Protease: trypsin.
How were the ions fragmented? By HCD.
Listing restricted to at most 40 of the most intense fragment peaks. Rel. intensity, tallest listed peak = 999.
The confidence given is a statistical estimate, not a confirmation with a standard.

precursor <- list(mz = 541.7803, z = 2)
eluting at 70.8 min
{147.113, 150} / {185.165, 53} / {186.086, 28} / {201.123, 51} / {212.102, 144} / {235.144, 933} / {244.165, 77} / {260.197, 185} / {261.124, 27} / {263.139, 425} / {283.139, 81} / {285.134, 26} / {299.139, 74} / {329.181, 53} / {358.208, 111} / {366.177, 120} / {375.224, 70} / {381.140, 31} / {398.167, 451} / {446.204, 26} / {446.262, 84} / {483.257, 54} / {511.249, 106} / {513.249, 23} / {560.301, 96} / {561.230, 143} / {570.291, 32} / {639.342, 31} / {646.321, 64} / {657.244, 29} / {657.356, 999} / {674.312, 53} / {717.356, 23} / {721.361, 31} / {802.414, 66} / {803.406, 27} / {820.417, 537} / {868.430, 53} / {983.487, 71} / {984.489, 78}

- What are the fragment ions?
  y1 = 147.11, y2 = 260.20, y3 = 375.22, y4 = 446.26, y5 = 560.30, y6 = 657.36, y6^2+ = 329.18, y7 = 820.42, y8 = 983.49, b2 = 263.14, y6-H2O = 639.34, y7-H2O = 802.41, a2 = 235.14, int. NA = 186.09, int. PN = 212.10, int. YP = 261.12, int. PNA = 283.14, int. PNAD = 398.17, int. YPNA = 446.20, int. PNADL = 511.25, y8 iso1 = 984.49

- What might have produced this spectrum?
  * VYYPNADLK (99%)
Likely also present: DIHFPDPNK/2 at m/z 541.77, with y3 = 358.21, b3 = 366.18, y5 = 570.29, y6 = 717.36